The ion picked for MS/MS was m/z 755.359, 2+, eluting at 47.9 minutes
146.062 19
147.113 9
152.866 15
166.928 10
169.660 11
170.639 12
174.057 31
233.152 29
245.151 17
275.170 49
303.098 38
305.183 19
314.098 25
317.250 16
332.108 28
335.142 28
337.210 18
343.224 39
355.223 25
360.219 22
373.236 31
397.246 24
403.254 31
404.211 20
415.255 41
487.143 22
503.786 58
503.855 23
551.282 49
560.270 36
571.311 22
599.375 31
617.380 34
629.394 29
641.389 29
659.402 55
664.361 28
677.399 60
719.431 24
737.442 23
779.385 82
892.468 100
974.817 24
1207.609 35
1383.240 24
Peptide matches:
1. [Acetyl]-MESDLIDLFEGAK (99%)
Modified residues: acetylation on the N-terminus | Molecular formula: C66H104N14O24S | Calculated monoisotopic mass: 1508.7069 Da | Explained intensity: 38% | Bond coverage: 9 of 12 | Precursor neutral mass: 1508.703 Da
Explained peaks:
- 147.113: y1
- 275.170: y3
- 404.211: y4
- 551.282: y5
- 664.361: y6
- 779.385: y7
- 892.468: y8
- 1207.609: y11
- 174.057: b1
- 303.098: b2
- 487.143: b4-H2O
- 146.062: a1
- 314.098: internal-ESD-H2O
- 332.108: internal-ESD

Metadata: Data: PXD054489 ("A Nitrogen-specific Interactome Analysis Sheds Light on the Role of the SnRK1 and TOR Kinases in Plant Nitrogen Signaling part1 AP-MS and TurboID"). Derived from Arabidopsis thaliana. The sample: strain: PSB-D cell culture; material: cell suspension culture cells. Enzyme used for proteolysis: trypsin. The data come from Q Exactive.